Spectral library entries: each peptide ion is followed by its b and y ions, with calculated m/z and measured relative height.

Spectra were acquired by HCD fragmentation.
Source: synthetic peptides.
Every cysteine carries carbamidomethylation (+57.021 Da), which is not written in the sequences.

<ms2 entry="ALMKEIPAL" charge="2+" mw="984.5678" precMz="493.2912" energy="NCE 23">
<m_z>132.102 185.128 203.139 300.192 316.169 343.699 392.225 401.231 413.276 427.744 444.264 457.773 573.307 686.391 783.443 801.454 854.480</m_z>
<ab>400 190 40 580 20 20 280 30 20 90 20 40 90 1000 50 500 780</ab>
<annotation>"y1" "b2" "y2" "y3" "b3" "b6++" "b7++" "y7++" "y4" "b8++" "b4" "y8++" "b5" "b6" "b7" "y7" "b8"</annotation>
</ms2>

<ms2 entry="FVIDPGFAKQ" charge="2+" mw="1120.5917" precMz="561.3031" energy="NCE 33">
<m_z>147.076 247.144 275.171 324.179 346.208 360.228 475.255 493.277 550.298 629.329 647.351 762.378 875.462 974.531 975.530</m_z>
<ab>50 460 150 160 80 30 40 40 60 30 1000 150 220 30 20</ab>
<annotation>"y1" "b2" "y2" "y6++" "y3" "b3" "b4" "y4" "y5" "b6" "y6" "y7" "y8" "y9" "b9"</annotation>
</ms2>

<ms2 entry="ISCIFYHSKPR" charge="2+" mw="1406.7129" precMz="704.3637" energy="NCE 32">
<m_z>175.119 201.123 272.172 312.682 361.154 394.214 400.267 467.748 474.238 487.299 524.290 604.306 621.307 624.358 647.822 784.370 787.421 921.429 934.489 1008.461 1047.573 1136.556 1207.604 1294.636</m_z>
<ab>160 90 310 50 350 40 140 140 70 400 120 420 40 590 670 20 590 50 1000 20 310 40 170 120</ab>
<annotation>"y1" "b2" "y2" "y5++" "b3" "y6++" "y3" "y7++" "b4" "y4" "y8++" "y9++" "b5" "y5" "y10++" "b6" "y6" "b7" "y7" "b8" "y8" "b9" "y9" "y10"</annotation>
</ms2>

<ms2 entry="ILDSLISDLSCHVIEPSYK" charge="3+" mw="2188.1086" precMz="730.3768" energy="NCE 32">
<m_z>147.113 199.108 227.175 310.176 342.202 397.208 429.234 486.761 494.261 542.318 566.776 610.292 623.304 666.834 724.348 736.388 767.864 824.406 835.456 880.948 924.464 972.515 981.977 1038.520 1132.546 1219.578 1332.662 1447.689 1534.721</m_z>
<ab>212 106 515 212 258 136 364 61 1000 106 61 91 288 136 136 303 561 485 167 106 136 197 333 167 136 242 91 61 288</ab>
<annotation>"y1" "y3++" "b2" "y2" "b3" "y3" "b4" "y8++" "y4" "b5" "y9++" "y10++" "y5" "y11++" "y12++" "y6" "y13++" "y14++" "y7" "y15++" "y16++" "y8" "y17++" "y18++" "y9" "y10" "y11" "y12" "y13"</annotation>
</ms2>

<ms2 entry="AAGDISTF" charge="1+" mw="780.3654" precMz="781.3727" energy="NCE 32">
<m_z>143.081 166.086 200.103 267.134 315.130 354.166 428.214 515.246</m_z>
<ab>230 70 70 90 1000 30 150 60</ab>
<annotation>"b2" "y1" "b3" "y2" "b4" "y3" "b5" "b6"</annotation>
</ms2>

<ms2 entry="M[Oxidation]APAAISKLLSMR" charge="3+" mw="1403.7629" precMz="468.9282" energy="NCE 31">
<m_z>175.119 219.080 306.159 310.183 374.231 393.191 417.747 458.207 474.289 506.276 509.808 545.326 550.313 571.291 593.852 619.360 629.371 747.455 834.487 947.571 1018.608 1089.645</m_z>
<ab>50 210 20 20 40 180 60 20 50 290 180 180 20 20 1000 290 110 60 210 50 50 30</ab>
<annotation>"y1" "b2" "y2" "y5++" "y6++" "y3" "y7++" "b5" "y8++" "y4" "y9++" "y10++" "b11++" "b6" "y11++" "y5" "y12++" "y6" "y7" "y8" "y9" "y10"</annotation>
</ms2>

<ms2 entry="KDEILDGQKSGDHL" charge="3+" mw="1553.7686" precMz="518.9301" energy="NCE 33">
<m_z>132.102 244.129 269.161 328.672 373.172 384.188 421.212 441.209 450.227 478.725 486.256 528.241 535.267 591.809 599.340 643.815 656.336 712.344 713.844 714.367 771.388 784.395 841.416 899.447 956.443 1069.527</m_z>
<ab>625 312 625 219 156 187 906 281 31 219 469 1000 469 250 219 500 687 250 812 750 125 62 250 125 344 187</ab>
<annotation>"y1" "b2" "y2" "y6++" "b3" "y3" "y8++" "y4" "b8++" "y9++" "b4" "y5" "y10++" "y11++" "b5" "b12++" "y6" "b13++" "y13++" "b6" "b7" "y7" "y8" "b8" "y9" "y10"</annotation>
</ms2>

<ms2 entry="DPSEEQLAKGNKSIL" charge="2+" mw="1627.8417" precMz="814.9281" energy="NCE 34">
<m_z>132.102 213.087 245.186 300.119 429.162 460.313 558.204 574.356 631.377 649.323 665.372 686.263 692.839 708.888 749.381 757.415 759.472 799.347 830.509 870.384 943.594 1071.652 1169.543 1200.695</m_z>
<ab>105 1000 253 1000 579 242 842 84 389 126 105 705 516 84 221 663 558 463 653 274 389 126 168 263</ab>
<annotation>"y1" "b2" "y2" "b3" "b4" "y4" "b5" "y5" "y6" "b12++" "y12++" "b6" "b13++" "y13++" "b14++" "y14++" "y7" "b7" "y8" "b8" "y9" "y10" "b11" "y11"</annotation>
</ms2>

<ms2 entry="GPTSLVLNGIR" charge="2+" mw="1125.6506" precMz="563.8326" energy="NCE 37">
<m_z>155.081 175.119 256.129 288.203 343.161 345.224 456.245 459.267 572.352 671.420 784.504 871.536 972.584</m_z>
<ab>370 170 150 20 50 110 20 240 630 1000 440 640 420</ab>
<annotation>"b2" "y1" "b3" "y2" "b4" "y3" "b5" "y4" "y5" "y6" "y7" "y8" "y9"</annotation>
</ms2>